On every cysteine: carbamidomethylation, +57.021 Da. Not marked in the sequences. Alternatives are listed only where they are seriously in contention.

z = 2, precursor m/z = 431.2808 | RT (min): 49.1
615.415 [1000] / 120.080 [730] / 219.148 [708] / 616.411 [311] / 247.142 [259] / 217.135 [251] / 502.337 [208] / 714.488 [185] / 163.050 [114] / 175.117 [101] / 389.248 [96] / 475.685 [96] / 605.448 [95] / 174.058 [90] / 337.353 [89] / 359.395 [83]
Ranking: {"FVLLTIR": 0.99}
Formula: C42H72N10O9
Precursor error: -1.5 ppm
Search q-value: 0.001
Species: Caenorhabditis elegans
Measured neutral mass: 860.547 Da
Fragment matches:
615.415 [1000] <y5> / 120.080 [730] <imm. F> / 219.148 [708] <a2> / 616.411 [311] <none> / 247.142 [259] <b2> / 217.135 [251] <none> / 502.337 [208] <y4> / 714.488 [185] <y6> / 163.050 [114] <none> / 175.117 [101] <y1> / 389.248 [96] <y3> / 475.685 [96] <none> / 605.448 [95] <none> / 174.058 [90] <none> / 337.353 [89] <none> / 359.395 [83] <none>

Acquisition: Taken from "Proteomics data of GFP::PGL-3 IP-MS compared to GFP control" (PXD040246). Biological source: Caenorhabditis elegans. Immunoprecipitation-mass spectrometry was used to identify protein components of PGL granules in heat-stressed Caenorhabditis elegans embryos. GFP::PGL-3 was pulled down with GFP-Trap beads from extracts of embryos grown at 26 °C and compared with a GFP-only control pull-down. Recorded for this sample: material: embryos; treatment: heat stress (26 °C); extract: GFP-Trap immunoprecipitation. The digesting enzyme was trypsin. Peptides were fragmented with HCD and the spectra were recorded on Orbitrap Exploris 480.